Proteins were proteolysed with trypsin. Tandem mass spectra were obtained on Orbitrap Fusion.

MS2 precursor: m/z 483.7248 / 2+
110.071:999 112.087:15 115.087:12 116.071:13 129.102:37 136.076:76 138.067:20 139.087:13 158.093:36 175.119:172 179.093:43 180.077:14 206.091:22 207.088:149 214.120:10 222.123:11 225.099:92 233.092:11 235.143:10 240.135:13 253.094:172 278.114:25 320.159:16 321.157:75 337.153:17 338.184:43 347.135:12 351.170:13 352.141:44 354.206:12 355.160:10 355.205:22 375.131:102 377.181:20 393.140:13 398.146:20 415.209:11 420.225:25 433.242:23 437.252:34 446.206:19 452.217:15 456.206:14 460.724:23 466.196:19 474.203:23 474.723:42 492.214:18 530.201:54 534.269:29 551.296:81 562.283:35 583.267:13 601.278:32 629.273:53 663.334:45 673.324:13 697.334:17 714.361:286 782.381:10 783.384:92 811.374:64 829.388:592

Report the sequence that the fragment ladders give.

The 2+ precursor at m/z 483.7248 corresponds to a neutral mass of 965.435 Da.

y ladder, read from the C-terminal end, beginning with water plus a proton (19.018):
y1 175.119: +156.101 = R
y2 338.184: +163.065 = Y
y3 437.252: +99.068 = V
y4 551.296: +114.044 = N
y5 714.361: +163.065 = Y
y6 829.388: +115.027 = a gap consistent with D
From the last y ion to the whole peptide (MH+): 137.05 = H

b ladder from the N-terminus, baseline proton = 1.007:
b2 253.094: +252.087 = a mass that would fit D + H
b4 530.201: +277.107 = a mass that would fit N + Y
b5 629.273: +99.072 = V
From the last b ion to the whole peptide (MH+ - H2O): 319.16 = a mass that would fit R + Y

Together the steps give H<115.027>YNVYR, with each open stretch written as its mass.

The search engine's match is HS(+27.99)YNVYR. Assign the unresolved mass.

115.027 Da is S(+27.99), whose residues add up to 115.027.
Its calculated mass is 965.436 Da, and the precursor gives 965.435.

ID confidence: 0.90
Marked peaks: 110.071 imm. H, 829.388 y6, 714.361 y5, 253.094 b2, 175.119 y1, 375.131 internal S(+27.99)YN-H2O, 225.099 a2, 551.296 y4, 136.076 imm. Y, 321.157 y2-NH3, 811.374 y6-H2O, 530.201 b4, 629.273 b5, 338.184 y2, 474.723 parent-H2O++, 158.093 y1-NH3, 437.252 y3, 601.278 a5, 534.269 y4-NH3, 278.114 internal YN, 420.225 y3-NH3, 377.181 internal YNV, 398.146 b3-H2O, 492.214 internal S(+27.99)YNV, 697.334 y5-NH3, 112.087 imm. R-NH3, 393.140 internal S(+27.99)YN, 214.120 internal NV